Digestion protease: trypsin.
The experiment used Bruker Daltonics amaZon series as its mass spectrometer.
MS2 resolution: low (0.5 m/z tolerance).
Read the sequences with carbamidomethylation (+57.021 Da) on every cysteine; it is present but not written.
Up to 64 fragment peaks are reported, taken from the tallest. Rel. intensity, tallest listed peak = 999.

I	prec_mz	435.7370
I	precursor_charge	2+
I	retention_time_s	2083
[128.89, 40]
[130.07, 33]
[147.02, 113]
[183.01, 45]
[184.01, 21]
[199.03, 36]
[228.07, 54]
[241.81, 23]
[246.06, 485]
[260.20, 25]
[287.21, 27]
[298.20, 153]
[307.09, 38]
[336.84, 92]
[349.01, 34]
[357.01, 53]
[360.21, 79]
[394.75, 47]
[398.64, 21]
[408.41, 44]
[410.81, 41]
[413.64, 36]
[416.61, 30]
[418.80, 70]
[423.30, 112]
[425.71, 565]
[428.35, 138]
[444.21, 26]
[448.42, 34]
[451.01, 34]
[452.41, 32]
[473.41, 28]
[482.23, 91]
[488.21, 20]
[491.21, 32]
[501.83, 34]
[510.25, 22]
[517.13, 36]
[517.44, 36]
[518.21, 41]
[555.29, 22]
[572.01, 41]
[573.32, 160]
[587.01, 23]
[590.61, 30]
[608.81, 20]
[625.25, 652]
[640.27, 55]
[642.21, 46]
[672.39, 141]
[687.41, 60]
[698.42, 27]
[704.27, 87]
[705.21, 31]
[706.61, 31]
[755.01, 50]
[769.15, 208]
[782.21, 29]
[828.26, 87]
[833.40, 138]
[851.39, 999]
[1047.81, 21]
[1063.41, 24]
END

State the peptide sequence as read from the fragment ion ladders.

In neutral form, the 2+ precursor at m/z 435.7370 has a mass of 869.459 Da.

Start at 19.018 (water plus a proton) and follow the y series from the C-terminus:
y1 147.02: +128.00 = K/Q
y2 246.06: +99.04 = V
y ion 573.32: +327.26 = residues not identified by this step
y ion 672.39: +99.07 = V
y ion 769.15: +96.76 = P
Subtracting the last y ion from MH+: 101.32 = T

b series read N-terminus first; origin at a proton (1.007):
b2 199.03: +198.02 = a gap that could be P + T, or V + V
b3 298.20: +99.17 = V
b5 510.25: +212.05 = a gap that could be D + P, or L/I + V
b6 625.25: +115.00 = D
Final b -> MH+ less water: 227.21 = a gap that could be A + R, or K/Q + V, or L/I + N

These steps get as far as TPV(212.05 Da)DV(K/Q), leaving the gaps open.

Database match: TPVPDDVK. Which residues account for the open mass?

Gap 212.05 -> PD (212.080)
The peptide's calculated mass is 869.449 Da.

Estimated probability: 99%
Annotation: y1 = 147.02; b2 = 199.03; y2-H2O = 228.07; y2 = 246.06; b3 = 298.20; y6++ = 336.84; a5 = 482.23; b5 = 510.25; y5-H2O = 555.29; y5 = 573.32; b6 = 625.25; y6 = 672.39; y7 = 769.15